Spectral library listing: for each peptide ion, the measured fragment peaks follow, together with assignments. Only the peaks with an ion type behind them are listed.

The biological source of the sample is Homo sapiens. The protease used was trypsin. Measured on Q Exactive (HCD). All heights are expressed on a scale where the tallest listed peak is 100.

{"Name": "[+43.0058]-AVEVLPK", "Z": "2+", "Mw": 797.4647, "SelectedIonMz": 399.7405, "peakList": [[70.066, 39, "immonium P"], [72.081, 100, "immonium V"], [84.081, 8, "immonium K-NH3"], [86.097, 26, "immonium L/I"], [87.056, 28, "a1"], [101.108, 2, "immonium K"], [102.055, 5, "immonium E"], [115.050, 35, "b1"], [129.102, 10, "y1-H2O"], [130.086, 4, "y1-NH3"], [147.112, 12, "y1"], [186.124, 6, "a2"], [201.123, 8, "VE-CO internal"], [211.108, 2, "VE-H2O internal"], [214.118, 11, "b2"], [226.154, 13, "y2-H2O"], [229.118, 20, "VE internal"], [244.165, 100, "y2"], [328.187, 11, "VEV internal"], [343.160, 6, "b3"], [357.249, 16, "y3"], [441.269, 57, "VEVL internal"], [456.317, 12, "y4"], [567.345, 11, "y5-H2O"], [585.359, 29, "y5"], [684.427, 11, "y6"]]}
ID confidence: very likely, 90%